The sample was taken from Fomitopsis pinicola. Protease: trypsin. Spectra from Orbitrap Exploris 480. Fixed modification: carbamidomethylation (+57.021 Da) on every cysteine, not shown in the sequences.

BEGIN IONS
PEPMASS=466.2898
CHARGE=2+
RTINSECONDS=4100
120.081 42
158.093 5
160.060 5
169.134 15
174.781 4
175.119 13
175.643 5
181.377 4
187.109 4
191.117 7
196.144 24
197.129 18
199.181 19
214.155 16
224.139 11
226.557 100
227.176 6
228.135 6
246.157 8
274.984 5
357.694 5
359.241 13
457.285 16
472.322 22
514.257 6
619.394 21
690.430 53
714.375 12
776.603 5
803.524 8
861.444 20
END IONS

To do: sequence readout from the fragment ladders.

The precursor sits at m/z 466.2898 with charge 2+, so the neutral mass is 930.565 Da.

Start at 19.018 (water plus a proton) and follow the y series from the C-terminus:
y1 175.119: +156.101 = R
y2 246.157: +71.038 = A
y3 359.241: +113.084 = L/I
y4 472.322: +113.081 = L/I
y5 619.394: +147.072 = F
y6 690.430: +71.036 = A
y7 803.524: +113.094 = L/I
From the final y ion to the whole peptide (MH+): 128.05 = Q

The peptide in the match is QLAFLLAR, at 930.565 Da by calculation. Telling L from I takes more than these masses.

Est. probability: 99%
Assigned peaks:
ion	m/z
imm F	120.081
y1-NH3	158.093
y1	175.119
LL-CO internal	199.181
a2	214.155
b2-H2O	224.139
LL internal	227.176
y2	246.157
y3	359.241
p-H2O++	457.285
y4	472.322
y5	619.394
y6	690.430
y7	803.524